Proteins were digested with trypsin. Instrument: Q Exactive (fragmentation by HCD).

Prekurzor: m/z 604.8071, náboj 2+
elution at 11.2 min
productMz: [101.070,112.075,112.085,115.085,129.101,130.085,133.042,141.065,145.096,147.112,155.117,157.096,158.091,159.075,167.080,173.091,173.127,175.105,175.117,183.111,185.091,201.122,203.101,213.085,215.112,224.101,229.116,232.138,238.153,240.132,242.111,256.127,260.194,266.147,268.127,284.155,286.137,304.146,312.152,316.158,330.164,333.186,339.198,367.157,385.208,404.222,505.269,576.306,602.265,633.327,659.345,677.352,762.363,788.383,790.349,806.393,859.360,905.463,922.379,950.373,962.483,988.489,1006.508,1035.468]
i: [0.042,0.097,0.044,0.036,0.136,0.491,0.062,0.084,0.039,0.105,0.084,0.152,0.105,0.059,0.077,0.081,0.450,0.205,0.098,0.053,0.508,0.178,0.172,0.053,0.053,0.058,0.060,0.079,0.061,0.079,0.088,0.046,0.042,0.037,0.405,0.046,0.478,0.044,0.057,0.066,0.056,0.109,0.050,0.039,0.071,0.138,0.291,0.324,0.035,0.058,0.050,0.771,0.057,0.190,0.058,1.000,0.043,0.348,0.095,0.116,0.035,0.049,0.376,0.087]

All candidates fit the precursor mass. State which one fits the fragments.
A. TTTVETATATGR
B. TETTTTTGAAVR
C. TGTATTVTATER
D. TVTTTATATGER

Answer: A (TTTVETATATGR). Count of matched b and y ions: 12 for A, 1 for B, 3 for C and 4 for D.

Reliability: very high, 99%
Interpreted peaks:
112.085: imm R-NH3
141.065: TG-H2O internal
145.096: TA-CO internal
158.091: y1-NH3
159.075: TG internal
173.091: TA internal
173.127: TV-CO internal
175.105: a2
175.117: y1
183.111: TV-H2O internal
185.091: b2-H2O
201.122: TV internal
203.101: b2
215.112: y2-NH3
229.116: VE internal
232.138: y2
286.137: b3-H2O
304.146: b3
312.152: TVE-H2O internal
316.158: y3-NH3
330.164: TVE internal
333.186: y3
385.208: b4-H2O
404.222: y4
505.269: y5
576.306: y6
659.345: y7-H2O
677.352: y7
788.383: y8-H2O
806.393: y8
905.463: y9
988.489: y10-H2O
1006.508: y10